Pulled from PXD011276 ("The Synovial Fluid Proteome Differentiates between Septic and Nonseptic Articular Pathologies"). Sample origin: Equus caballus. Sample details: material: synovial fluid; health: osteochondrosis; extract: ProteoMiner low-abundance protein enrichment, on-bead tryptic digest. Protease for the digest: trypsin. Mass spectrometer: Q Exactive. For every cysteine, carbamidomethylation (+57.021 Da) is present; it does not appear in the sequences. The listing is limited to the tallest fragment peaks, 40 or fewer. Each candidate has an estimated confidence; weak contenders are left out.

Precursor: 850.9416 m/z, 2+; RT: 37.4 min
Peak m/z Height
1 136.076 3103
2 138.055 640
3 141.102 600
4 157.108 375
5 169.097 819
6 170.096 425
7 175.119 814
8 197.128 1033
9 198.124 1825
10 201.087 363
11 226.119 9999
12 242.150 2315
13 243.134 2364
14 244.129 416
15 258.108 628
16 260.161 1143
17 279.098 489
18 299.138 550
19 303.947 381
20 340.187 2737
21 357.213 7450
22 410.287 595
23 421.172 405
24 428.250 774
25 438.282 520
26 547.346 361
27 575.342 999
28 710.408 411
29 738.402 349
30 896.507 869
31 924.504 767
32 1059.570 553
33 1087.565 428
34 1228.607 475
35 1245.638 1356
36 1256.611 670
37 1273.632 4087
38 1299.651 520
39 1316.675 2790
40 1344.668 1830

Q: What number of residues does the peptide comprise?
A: 15 residues.

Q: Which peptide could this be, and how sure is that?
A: RPAIHYSVYGEAPQI (very high)

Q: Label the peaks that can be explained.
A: immonium Y (136.076) | internal PA-CO (141.102) | internal PA (169.097) | internal PQ-CO (198.124) | internal EA (201.087) | internal PQ (226.119) | y2-H2O+ (242.150) | y2-NH3+ (243.134) | internal GEA (258.108) | y2+ (260.161) | y3-NH3+ (340.187) | y3+ (357.213) | a4+ (410.287) | internal YGEA (421.172) | y4+ (428.250) | b4+ (438.282) | a5+ (547.346) | b5+ (575.342) | a6+ (710.408) | b6+ (738.402) | a8+ (896.507) | b8+ (924.504) | a9+ (1059.570) | b9+ (1087.565) | a11+ (1245.638) | b11-NH3+ (1256.611) | b11+ (1273.632) | a12+ (1316.675) | b12+ (1344.668)

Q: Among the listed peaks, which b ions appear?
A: b4, b5, b6, b8, b9, b11 and b12.